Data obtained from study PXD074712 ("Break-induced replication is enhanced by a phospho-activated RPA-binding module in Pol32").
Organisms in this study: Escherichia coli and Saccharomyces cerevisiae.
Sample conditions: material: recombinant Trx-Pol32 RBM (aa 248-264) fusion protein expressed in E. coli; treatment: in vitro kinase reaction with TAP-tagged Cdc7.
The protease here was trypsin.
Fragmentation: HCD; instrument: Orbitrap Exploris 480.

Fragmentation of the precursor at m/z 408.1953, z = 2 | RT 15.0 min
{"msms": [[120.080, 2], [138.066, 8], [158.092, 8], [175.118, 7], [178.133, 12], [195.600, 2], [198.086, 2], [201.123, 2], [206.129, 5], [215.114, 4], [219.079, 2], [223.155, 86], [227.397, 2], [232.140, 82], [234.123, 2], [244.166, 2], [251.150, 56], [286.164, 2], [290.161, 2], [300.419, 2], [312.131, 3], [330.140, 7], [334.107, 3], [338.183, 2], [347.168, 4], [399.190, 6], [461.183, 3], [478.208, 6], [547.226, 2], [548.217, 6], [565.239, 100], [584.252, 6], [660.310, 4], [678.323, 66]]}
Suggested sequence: HLSMN(+0.98)GR
Probability correct: 0.99
Elemental formula: C32H54N12O11S
Theoretical neutral mass: 814.3756 Da
Error: +0.6 ppm
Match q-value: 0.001
Measured neutral mass: 814.376 Da
Order not fixed by the main ion series: none
Fragment matches: y_1-NH3 (158.092); y_1 (175.118); LS internal (201.123); y_2-NH3 (215.114); SM internal (219.079); a_2 (223.155); y_2 (232.140); b_2 (251.150); b_6-H2O++ (312.131); y_3-NH3 (330.140); SMN(+0.98) internal (334.107); b_3 (338.183); y_3 (347.168); p-H2O++ (399.190); y_4-NH3 (461.183); y_4 (478.208); y_5-H2O (547.226); y_5-NH3 (548.217); y_5 (565.239); b_5 (584.252); y_6-H2O (660.310); y_6 (678.323)